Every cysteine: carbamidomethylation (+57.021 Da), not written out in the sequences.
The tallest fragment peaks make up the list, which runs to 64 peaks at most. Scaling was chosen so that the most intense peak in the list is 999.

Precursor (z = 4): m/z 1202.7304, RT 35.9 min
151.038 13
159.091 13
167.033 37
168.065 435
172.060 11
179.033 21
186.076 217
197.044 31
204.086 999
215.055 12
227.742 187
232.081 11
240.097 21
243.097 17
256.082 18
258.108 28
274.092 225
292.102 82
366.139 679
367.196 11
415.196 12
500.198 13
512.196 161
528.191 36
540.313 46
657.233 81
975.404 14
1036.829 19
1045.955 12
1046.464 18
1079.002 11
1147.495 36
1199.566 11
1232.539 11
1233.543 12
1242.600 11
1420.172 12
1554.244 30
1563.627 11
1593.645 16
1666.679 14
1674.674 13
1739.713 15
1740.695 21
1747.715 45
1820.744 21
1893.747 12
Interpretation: LDWLGN(HexNAc5Hex6Fuc1NeuAc2)CSGLNDESYGYK with an M+1 precursor, probability 90%
Mods: an N-glycan of composition HexNAc5Hex6Fuc1NeuAc2 on N6 | Chemical formula: C195H300N30O107S | Monoisotopic mass: 4805.8677 Da | Matched intensity: 81% | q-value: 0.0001 | Observed mass: 4806.892 Da (M+1 peak)
Peak labels:
367.20	y3
975.40	y8
1232.54	y11
1563.63	y14
415.20	b3
168.07	oxonium HexNAc-2H2O
186.08	oxonium HexNAc-H2O
204.09	oxonium HexNAc
274.09	oxonium NeuAc-H2O
292.10	oxonium NeuAc
366.14	oxonium HexHexNAc
512.20	oxonium HexHexNAcFuc
528.19	oxonium Hex2HexNAc
657.23	oxonium HexHexNAcNeuAc
1045.96	Y0(2+)
1147.50	Y1(2+)
159.09	immonium W
1046.46	Y0(2+) 13C
1233.54	y11 13C

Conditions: For digestion, trypsin was used. The data were collected using HCD fragmentation.